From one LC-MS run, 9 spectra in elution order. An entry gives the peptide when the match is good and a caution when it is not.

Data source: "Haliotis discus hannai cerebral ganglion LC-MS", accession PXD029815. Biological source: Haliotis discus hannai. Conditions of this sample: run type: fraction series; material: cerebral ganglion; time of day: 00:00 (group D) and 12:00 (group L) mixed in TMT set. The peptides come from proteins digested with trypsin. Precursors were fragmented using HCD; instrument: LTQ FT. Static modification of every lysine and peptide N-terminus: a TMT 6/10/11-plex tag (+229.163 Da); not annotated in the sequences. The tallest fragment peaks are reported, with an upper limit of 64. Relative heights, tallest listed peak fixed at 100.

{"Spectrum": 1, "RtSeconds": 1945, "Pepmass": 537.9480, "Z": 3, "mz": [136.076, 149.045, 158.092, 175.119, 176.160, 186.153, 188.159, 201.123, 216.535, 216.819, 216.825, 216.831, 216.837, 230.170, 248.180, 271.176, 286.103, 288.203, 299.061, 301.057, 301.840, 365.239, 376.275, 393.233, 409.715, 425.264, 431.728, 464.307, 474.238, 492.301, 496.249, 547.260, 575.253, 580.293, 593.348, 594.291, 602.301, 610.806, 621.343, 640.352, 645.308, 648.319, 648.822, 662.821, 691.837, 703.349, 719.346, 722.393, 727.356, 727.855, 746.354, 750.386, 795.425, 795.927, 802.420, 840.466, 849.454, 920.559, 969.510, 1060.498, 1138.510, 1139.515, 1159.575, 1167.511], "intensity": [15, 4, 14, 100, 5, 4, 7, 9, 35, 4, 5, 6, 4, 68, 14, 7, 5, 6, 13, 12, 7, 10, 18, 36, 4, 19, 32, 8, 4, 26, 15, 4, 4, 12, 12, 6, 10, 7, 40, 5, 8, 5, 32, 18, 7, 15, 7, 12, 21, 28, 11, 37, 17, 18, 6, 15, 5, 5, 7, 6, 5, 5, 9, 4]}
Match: no confident match

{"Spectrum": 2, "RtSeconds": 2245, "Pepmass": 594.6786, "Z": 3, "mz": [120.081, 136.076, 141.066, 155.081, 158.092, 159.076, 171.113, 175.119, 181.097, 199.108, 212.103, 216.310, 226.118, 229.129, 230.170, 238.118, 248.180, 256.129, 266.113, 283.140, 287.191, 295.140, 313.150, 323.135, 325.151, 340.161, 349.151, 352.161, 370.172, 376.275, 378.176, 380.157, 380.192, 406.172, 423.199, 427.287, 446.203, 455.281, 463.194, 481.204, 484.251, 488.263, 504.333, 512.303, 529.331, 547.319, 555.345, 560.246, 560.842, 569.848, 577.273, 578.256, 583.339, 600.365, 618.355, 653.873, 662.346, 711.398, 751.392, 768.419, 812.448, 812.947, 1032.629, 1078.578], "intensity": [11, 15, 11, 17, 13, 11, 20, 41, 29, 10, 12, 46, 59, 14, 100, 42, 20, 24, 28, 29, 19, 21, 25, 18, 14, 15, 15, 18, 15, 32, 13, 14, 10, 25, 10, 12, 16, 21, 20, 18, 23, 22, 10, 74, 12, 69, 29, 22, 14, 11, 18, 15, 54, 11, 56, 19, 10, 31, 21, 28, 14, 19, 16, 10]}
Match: GKISFEN(deam)AVTTR (0.55)
Peak assignments:
whole tag 230.170
y5 547.319
b7++ 618.355
y1 175.119
b1 287.191
b8++ 653.873
b6++ 560.842
y1-NH3 158.092
imm F 120.081
y6 662.346

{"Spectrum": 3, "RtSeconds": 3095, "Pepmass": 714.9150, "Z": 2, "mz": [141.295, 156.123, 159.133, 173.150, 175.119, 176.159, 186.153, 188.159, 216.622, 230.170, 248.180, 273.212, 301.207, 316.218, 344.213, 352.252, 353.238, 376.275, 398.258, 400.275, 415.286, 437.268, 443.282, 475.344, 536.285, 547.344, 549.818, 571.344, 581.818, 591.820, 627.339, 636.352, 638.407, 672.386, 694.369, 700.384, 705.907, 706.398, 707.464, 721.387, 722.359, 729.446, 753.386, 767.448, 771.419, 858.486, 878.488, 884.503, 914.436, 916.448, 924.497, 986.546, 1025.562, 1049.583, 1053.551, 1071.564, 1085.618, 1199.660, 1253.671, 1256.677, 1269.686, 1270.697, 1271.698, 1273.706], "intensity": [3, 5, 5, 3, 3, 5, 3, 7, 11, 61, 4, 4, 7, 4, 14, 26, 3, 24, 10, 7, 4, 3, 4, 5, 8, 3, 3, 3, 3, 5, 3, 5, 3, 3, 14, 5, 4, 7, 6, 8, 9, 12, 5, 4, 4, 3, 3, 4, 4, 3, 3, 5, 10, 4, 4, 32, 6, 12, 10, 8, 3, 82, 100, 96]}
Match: no confident match

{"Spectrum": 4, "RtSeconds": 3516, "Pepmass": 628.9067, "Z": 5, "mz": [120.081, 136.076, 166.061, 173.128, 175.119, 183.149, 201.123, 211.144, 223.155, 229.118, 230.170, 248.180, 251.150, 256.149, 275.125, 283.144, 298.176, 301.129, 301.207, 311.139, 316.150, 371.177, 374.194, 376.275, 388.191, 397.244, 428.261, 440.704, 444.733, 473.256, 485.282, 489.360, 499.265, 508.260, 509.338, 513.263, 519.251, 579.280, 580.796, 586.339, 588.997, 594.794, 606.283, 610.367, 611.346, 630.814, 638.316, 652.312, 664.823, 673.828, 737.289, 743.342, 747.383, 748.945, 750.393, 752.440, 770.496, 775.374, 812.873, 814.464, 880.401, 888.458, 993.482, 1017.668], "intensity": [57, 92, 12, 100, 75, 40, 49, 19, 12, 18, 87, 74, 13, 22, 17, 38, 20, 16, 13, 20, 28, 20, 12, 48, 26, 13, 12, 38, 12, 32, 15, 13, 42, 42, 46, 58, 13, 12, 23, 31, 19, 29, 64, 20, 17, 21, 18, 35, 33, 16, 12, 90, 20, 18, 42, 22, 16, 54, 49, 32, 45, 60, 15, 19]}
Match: YGMGHLHYASYDPIFYIHHSQTDR isolated at M+3 (0.99)
Elemental formula: C141[13C]4H202N37[15N]O39S | From protein: Hemocyanin type 1 (A0A7R6RYX0) | Location: 1879-1902
Peak assignments:
imm Y 136.076
y6 743.342
whole tag 230.170
y1 175.119
y5 606.283
b6 888.458
b7++ 513.263
imm F 120.081
b5 775.374
b12++ 812.873
y7 880.401
internal PI-CO 183.149
internal FY-CO 283.144
y7++ 440.704
y10++ 652.312
b10-H2O++ 664.823
b8++ 594.794
b5++ 388.191
a5 747.383
internal FY 311.139
internal PI 211.144
b4 638.316
internal HH 275.125
b10++ 673.828
internal HY 301.129
y8 993.482
y4 519.251
internal HL 251.150
internal HL-CO 223.155
b6++ 444.733

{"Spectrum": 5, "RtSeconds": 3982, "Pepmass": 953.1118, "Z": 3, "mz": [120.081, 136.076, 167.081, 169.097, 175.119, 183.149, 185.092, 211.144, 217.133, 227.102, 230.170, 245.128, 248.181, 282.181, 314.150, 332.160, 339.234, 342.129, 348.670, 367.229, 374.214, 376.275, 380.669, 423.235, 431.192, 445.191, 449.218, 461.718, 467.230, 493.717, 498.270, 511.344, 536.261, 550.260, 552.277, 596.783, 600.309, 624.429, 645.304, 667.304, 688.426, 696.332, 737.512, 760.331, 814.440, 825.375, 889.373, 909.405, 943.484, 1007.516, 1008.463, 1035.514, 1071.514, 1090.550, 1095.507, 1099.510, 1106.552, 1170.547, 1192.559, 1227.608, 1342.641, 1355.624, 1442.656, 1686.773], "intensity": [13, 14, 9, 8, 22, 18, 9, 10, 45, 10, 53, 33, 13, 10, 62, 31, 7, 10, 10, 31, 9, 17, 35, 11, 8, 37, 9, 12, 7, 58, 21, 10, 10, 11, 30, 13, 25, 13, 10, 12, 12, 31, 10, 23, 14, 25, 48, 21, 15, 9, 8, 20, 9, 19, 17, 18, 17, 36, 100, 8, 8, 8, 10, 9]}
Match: HMM(ox)DEPLAPFSYPSVNQDEFTR isolated at M+1 (0.95)
Elemental formula: C123[13C]4H187N30[15N]O40S2 | From protein: Hemocyanin type 2 (A0A7R6MNQ8) | Location: 3120-3141
Peak assignments:
y10 1192.559
b3-H2O++ 314.150
b6++ 493.717
whole tag 230.170
b5 889.373
internal PF-CO 217.133
b5++ 445.191
b8 1170.547
b4++ 380.669
internal PF 245.128
internal PFS 332.160
b1 367.229
b4-CH4SO 696.332
y4 552.277
b5-CH4SO 825.375
b4 760.331
y1 175.119
b2 498.270
y7 909.405
b7-CH4SO 1035.514
b7 1099.510
internal PL-CO 183.149
y9 1095.507
b8-CH4SO 1106.552
imm Y 136.076
y10++ 596.783
imm F 120.081
y5 667.304
b7++ 550.260
y3 423.235
b3 645.304
internal PL 211.144
internal EP 227.102
y12 1442.656
internal PLA 282.181
internal DEP 342.129
internal PS 185.092
y14 1686.773
a7 1071.514
internal PS-H2O 167.081
y11 1355.624
internal AP 169.097
a1 339.234

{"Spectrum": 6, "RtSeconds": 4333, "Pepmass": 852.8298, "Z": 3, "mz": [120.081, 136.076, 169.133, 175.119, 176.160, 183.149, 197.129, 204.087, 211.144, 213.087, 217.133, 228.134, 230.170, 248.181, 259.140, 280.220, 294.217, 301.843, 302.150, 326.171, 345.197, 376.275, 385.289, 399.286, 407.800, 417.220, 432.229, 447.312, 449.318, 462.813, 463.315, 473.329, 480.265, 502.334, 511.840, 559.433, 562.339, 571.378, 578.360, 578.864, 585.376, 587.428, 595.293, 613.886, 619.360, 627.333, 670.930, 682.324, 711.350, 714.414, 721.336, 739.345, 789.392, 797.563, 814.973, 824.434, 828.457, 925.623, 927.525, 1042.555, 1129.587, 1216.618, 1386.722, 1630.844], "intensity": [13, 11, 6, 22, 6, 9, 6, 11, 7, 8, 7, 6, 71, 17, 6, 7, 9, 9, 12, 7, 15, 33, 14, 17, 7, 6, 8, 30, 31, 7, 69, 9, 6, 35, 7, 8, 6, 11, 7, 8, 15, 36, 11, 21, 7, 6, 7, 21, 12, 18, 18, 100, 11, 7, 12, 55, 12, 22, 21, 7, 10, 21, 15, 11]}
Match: KPLQPFGLSSDVNPDIITR isolated at M+1 (0.99)
Elemental formula: C110[13C]8H193N27[15N]2O33 | From protein: Hemocyanin type 1 (A0A7R6RYX0) | Location: 1096-1114
Peak assignments:
whole tag 230.170
b4++ 463.315
b1 587.428
y4 502.334
y1 175.119
b4 925.623
b7++ 613.886
y8 927.525
y11 1216.618
y6 714.414
b3++ 399.286
b6++ 585.376
y13 1386.722
imm F 120.081
b11++ 814.973
internal PFG 302.150
y7 828.457
y15 1630.844
y10 1129.587
b1++ 294.217
a1 559.433
b3 797.563
y9 1042.555
b5++ 511.840
internal PDI 326.171
y2-NH3 259.140

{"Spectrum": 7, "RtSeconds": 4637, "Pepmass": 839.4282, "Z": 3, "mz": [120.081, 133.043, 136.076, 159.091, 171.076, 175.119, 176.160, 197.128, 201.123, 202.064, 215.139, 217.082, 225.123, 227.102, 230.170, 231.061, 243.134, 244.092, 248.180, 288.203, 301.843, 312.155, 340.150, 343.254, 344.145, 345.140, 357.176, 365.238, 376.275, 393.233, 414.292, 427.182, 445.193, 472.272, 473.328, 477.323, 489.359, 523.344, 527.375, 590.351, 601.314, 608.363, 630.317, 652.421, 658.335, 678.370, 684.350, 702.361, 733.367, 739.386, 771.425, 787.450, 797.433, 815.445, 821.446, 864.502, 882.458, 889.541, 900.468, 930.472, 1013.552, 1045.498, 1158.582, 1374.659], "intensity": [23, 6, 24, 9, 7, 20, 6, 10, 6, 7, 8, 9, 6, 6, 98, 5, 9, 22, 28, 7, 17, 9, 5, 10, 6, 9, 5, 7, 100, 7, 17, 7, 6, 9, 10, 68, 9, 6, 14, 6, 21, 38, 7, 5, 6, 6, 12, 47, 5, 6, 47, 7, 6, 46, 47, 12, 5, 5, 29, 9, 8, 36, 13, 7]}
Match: NQETIN(deam)DLTDQLEYMTK isolated at M+1 (0.90)
Elemental formula: C102[13C]8H177N23[15N]2O39S | From protein: Paramyosin (A0A286QYA2) | Location: 118-134
Peak assignments:
y1 376.275
whole tag 230.170
y2 477.323
b4 702.361
y4 771.425
b5 815.445
y3 608.363
b7 1045.498
y5 900.468
imm Y 136.076
internal DQ 244.092
b3 601.314
b8 1158.582
b4-H2O 684.350
internal TI-H2O 197.128
b6 930.472
internal TD 217.082
internal LE 243.134
b2 472.272
internal TDQ 345.140
y6 1013.552
internal TI 215.139
a5 787.450
b10 1374.659
internal IN(deam)D 344.145
b5-H2O 797.433
internal TIN(deam)D 445.193
internal LE-H2O 225.123
y3-H2O 590.351
internal N(deam)D 231.061
y5-H2O 882.458
internal DQL 357.176

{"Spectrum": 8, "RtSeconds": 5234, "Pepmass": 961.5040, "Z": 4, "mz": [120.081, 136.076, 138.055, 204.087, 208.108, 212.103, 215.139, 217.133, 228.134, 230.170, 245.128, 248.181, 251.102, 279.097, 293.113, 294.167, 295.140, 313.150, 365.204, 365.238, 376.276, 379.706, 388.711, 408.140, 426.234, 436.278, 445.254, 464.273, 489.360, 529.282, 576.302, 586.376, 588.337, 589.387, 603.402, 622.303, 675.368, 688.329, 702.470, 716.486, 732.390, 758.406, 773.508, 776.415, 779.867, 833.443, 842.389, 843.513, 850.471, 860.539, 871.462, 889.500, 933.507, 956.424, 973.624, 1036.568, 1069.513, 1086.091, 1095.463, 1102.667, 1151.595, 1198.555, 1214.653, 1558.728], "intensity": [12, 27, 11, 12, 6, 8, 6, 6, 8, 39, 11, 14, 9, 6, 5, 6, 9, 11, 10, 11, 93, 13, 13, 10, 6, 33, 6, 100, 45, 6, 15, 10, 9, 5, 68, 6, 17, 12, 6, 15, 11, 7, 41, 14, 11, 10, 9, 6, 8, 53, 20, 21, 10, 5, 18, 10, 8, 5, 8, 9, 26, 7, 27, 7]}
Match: RHAVPNTLFDYEDLGYNYDNLEISGLNLK isolated at M+1 (0.80)
Peak assignments:
y1 376.276
y3 603.402
y6 860.539
y2 489.360
y5 773.508
whole tag 230.170
imm Y 136.076
y7 973.624
y4 716.486
imm F 120.081
internal PNTLFD 688.329
internal PNT 313.150
internal DYE 408.140
y3-NH3 586.376
internal PNT-H2O 295.140
y8 1102.667
y6-NH3 843.513
internal PNTL 426.234

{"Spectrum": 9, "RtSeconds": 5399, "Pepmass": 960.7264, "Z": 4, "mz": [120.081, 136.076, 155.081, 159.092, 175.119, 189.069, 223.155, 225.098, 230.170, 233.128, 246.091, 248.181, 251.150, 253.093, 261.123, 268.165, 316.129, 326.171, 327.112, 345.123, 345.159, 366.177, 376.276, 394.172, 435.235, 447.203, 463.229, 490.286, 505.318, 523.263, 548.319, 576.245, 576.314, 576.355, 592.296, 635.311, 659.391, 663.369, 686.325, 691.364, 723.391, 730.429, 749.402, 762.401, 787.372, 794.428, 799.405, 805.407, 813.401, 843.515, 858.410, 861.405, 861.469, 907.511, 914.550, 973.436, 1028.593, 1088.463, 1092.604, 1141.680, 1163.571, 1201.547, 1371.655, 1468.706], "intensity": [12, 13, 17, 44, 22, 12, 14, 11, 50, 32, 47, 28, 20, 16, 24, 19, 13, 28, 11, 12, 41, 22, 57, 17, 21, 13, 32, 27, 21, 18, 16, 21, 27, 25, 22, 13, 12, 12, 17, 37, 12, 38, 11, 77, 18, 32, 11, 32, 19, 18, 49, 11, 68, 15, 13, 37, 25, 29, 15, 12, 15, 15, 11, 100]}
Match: MGSSVAVPYWEWTAPIDHLPGLIDDATYFNSR isolated at M+2 (0.90)
Elemental formula: C174[13C]4H258N41[15N]O51S | From protein: Hemocyanin type 1 (A0A7R6RYX0) | Location: 1351-1382
Peak assignments:
y13 1468.706
b6 762.401
b7 861.469
whole tag 230.170
y7 858.410
imm W 159.092
y8 973.436
b5 691.364
internal PIDH 463.229
y9 1088.463
internal PID 326.171
internal PIDHL 576.314
b4 592.296
y1 175.119
internal IDH 366.177
internal PYWE 576.245
internal AVP 268.165
y4 523.263
y6 787.372
y5 686.325
y10 1201.547
imm Y 136.076
internal PYW 447.203
imm F 120.081
a5 663.369
y12 1371.655